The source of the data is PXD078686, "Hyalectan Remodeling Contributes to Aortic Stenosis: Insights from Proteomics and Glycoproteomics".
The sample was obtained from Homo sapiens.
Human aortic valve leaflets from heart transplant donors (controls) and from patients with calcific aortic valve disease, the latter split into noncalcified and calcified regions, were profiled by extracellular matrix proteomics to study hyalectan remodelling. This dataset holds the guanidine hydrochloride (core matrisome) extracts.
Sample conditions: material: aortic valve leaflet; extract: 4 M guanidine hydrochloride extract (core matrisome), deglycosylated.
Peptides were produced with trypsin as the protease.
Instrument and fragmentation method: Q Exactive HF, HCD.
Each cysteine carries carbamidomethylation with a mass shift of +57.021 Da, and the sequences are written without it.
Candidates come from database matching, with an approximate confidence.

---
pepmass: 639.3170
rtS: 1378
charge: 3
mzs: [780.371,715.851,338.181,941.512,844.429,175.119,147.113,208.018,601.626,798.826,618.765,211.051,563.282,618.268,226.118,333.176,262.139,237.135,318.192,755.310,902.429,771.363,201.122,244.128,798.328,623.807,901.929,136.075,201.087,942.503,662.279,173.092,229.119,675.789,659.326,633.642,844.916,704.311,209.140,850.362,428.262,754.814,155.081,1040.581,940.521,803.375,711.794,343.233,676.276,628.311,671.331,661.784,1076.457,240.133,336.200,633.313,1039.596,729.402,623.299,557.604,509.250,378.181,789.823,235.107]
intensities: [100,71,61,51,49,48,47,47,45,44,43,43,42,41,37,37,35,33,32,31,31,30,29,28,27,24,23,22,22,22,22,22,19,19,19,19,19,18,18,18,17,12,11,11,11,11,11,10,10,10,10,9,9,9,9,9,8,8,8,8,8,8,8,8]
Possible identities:
* LDKENAIDRAEQAEADK: 0.50
* LDKENALDRAEQAEADK: 0.50
Peak labels for the leading candidate:
147.11,y1
201.12,a2
229.12,b2
244.13,y2-H2O
262.14,y2
333.18,y3
509.25,y9++
563.28,y15+++
601.63,y16+++
623.30,y11++
628.31,b11++
633.31,precursor-H2O+++
633.64,precursor-NH3+++
671.33,b6
715.85,y13++
771.36,y14-H2O++
780.37,y14++
844.43,y15++
901.93,y16++
902.43,y16++ isotope